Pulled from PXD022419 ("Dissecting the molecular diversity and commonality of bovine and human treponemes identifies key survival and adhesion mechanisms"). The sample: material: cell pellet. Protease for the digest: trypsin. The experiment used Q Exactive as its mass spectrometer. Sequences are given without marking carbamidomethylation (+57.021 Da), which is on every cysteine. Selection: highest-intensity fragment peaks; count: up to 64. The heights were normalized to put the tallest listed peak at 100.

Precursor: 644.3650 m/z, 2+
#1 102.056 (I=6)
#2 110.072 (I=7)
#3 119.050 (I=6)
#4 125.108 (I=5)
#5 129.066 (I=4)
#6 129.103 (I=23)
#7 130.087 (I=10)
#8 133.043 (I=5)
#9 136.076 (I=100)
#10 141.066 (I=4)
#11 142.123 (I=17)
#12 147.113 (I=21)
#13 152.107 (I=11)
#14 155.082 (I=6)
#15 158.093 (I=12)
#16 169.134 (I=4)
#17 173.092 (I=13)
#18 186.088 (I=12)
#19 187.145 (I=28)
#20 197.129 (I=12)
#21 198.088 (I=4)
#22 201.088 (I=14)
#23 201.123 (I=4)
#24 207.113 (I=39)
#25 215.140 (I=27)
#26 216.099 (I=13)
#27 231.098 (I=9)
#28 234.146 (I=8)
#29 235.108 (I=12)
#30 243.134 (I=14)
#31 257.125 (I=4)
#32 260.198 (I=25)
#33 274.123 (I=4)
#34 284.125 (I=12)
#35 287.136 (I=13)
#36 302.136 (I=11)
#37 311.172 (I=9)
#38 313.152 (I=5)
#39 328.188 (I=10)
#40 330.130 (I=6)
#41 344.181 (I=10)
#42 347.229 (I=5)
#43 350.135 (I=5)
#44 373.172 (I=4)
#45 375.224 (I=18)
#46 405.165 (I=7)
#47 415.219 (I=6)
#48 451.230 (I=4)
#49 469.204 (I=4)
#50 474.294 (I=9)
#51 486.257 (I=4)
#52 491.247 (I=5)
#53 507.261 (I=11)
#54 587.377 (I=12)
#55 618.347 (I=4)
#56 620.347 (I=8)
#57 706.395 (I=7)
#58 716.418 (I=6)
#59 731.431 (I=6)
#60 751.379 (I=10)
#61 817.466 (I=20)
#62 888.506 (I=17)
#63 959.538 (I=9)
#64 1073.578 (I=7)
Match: LTNAATELVDLK [99%]
Modified residues: none
Molecular formula: C56H98N14O20
Calculated mass: 1286.7082 Da
Precursor error: +5.6 ppm
Share of listed intensity explained: 44%
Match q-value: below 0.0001
From protein: Imidazolonepropionase (hutI, A0A0B7H2H9)
Observed mass: 1286.715 Da
Order taken from the database: L1-T2
Peak assignments: 147.113 is y1, 260.198 is y2, 375.224 is y3, 474.294 is y4, 587.377 is y5, 716.418 is y6, 817.466 is y7, 888.506 is y8, 959.538 is y9, 1073.578 is y10, 215.140 is b2, 129.103 is y1-H2O, 130.087 is y1-NH3, 197.129 is b2-H2O, 311.172 is b3-H2O, 187.145 is a2, 257.125 is internal NAA, 284.125 is internal ATE-H2O, 287.136 is internal TNA, 302.136 is internal ATE, 328.188 is internal LVD, 344.181 is internal TEL, 373.172 is internal AATE, 415.219 is internal ATEL, 102.056 is Imm-E
Likely also present: YADSVMLCLSK/2 at m/z 643.81, with 234.146 is y2, 235.108 is b2, 347.229 is y3, 350.135 is b3, 507.261 is y4, 620.347 is y5, 751.379 is y6